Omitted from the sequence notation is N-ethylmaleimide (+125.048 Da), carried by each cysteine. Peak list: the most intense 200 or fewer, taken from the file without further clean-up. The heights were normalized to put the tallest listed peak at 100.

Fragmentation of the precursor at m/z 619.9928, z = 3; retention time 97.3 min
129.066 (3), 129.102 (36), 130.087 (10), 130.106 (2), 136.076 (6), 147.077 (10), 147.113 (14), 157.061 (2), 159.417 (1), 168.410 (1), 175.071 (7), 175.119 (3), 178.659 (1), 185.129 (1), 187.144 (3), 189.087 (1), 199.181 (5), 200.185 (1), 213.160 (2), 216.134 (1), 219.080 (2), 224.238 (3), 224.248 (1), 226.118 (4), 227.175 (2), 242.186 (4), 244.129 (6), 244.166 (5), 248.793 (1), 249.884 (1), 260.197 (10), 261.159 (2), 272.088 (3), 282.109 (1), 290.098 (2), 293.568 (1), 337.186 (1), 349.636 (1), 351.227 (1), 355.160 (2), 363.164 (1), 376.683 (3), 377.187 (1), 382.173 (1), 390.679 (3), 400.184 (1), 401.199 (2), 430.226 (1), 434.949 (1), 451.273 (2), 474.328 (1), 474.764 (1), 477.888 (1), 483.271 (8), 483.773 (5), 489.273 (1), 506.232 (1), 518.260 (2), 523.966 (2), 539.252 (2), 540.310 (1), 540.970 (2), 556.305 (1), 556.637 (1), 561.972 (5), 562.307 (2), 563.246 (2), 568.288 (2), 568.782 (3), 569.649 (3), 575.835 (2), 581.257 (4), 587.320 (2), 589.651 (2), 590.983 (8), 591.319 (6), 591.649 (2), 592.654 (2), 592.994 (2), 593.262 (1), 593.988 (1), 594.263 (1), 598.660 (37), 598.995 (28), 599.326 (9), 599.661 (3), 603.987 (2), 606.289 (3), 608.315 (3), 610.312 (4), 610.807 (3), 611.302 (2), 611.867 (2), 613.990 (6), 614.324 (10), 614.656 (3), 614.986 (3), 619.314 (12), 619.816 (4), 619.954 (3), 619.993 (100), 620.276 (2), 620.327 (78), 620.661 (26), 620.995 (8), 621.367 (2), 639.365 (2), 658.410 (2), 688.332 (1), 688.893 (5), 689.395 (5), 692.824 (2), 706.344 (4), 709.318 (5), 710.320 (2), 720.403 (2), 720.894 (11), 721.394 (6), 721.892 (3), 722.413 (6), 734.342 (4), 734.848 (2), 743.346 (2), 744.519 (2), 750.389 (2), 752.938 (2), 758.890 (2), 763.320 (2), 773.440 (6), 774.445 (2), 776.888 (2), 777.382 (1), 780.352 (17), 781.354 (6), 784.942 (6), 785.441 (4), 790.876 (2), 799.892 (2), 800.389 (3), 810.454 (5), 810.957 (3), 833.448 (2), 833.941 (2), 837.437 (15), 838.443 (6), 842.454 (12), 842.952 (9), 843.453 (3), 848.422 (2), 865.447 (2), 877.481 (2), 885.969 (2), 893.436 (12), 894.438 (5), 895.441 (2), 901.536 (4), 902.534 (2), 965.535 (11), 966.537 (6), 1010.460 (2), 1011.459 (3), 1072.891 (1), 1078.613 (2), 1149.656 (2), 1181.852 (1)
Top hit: SSDKYQAIKDTM[Oxidation]TILK
Assignment confidence: near certain
Mods: oxidation on M12 | Elemental formula: C80H136N20O28S | Matched intensity: 81% | Bond coverage: 14 of 15 | Protein: Hepatocyte growth factor-regulated tyrosine kinase substrate (Hrs, Q960X8) | Residues: 119-134 | Taxon: Drosophila melanogaster | Precursor neutral mass: 1856.957 Da
Peaks accounted for: 129.102: y1-H2O; 130.087: y1-NH3; 130.106: y1-H2O M+1; 136.076: Imm-Y; 147.077: a2; 147.113: y1; 157.061: b2-H2O; 175.071: b2; 185.129: internal AI; 187.144: y3^2; 199.181: internal IL-CO; 200.185: internal IL-CO M+1; 216.134: internal DK-CO; 227.175: internal IL; 242.186: y2-H2O; 244.129: internal DK; 260.197: y2; 272.088: b3-H2O; 290.098: b3; 355.160: b6^2; 363.164: internal YQA; 390.679: b7^2; 400.184: b4-H2O; 451.273: y8-CH4SO^2; 474.328: y4; 483.271: y8^2; 483.773: y8^2 M+1; 561.972: y14^3; 562.307: y14^3 M+1; 563.246: b5-H2O; 568.782: b10^2; 581.257: b5; 590.983: y15^3; 591.319: y15^3 M+1; 591.649: y15^3 M+2; 598.660: parent-CH4SO^3; 598.995: parent-CH4SO^3 M+1; 599.326: parent-CH4SO^3 M+2; 599.661: parent-CH4SO^3 M+3; 613.990: parent-H2O^3; 614.324: parent-H2O^3 M+1; 614.656: parent-H2O^3 M+2; 614.986: parent-H2O^3 M+3; 619.993: parent^3; 620.327: parent^3 M+1; 620.661: parent^3 M+2; 620.995: parent^3 M+3; 639.365: y11^2; 658.410: y6-CH4SO; 688.893: y12-CH4SO^2; 689.395: y12-CH4SO^2 M+1; 692.824: b12^2; 709.318: b6; 710.320: b6 M+1; 720.894: y12^2; 721.394: y12^2 M+1; 721.892: y12^2 M+2; 722.413: y6; 734.342: b13-H2O^2; 734.848: b13-H2O^2 M+1; 743.346: b13^2; 752.938: y13-CH4SO^2; 763.320: b7-NH3; 773.440: y7-CH4SO; 774.445: y7-CH4SO M+1; 780.352: b7; 781.354: b7 M+1; 784.942: y13^2; 785.441: y13^2 M+1; 799.892: b14^2; 810.454: y14-CH4SO^2; 810.957: y14-CH4SO^2 M+1; 833.448: y14-H2O^2; 837.437: y7; 838.443: y7 M+1; 842.454: y14^2; 842.952: y14^2 M+1; 843.453: y14^2 M+2; 865.447: a8; 885.969: y15^2; 893.436: b8; 894.438: b8 M+1; 895.441: b8 M+2; 901.536: y8-CH4SO; 902.534: y8-CH4SO M+1; 965.535: y8; 966.537: y8 M+1; 1078.613: y9; 1149.656: y10

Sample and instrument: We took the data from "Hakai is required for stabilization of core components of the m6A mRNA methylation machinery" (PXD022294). Sample organism: Drosophila melanogaster. Sample details: strain: S2R+; material: cells; genotype: control knockdown (lacZ dsRNA). Protease for the digest: trypsin. Recorded with HCD fragmentation (instrument: Q Exactive Plus).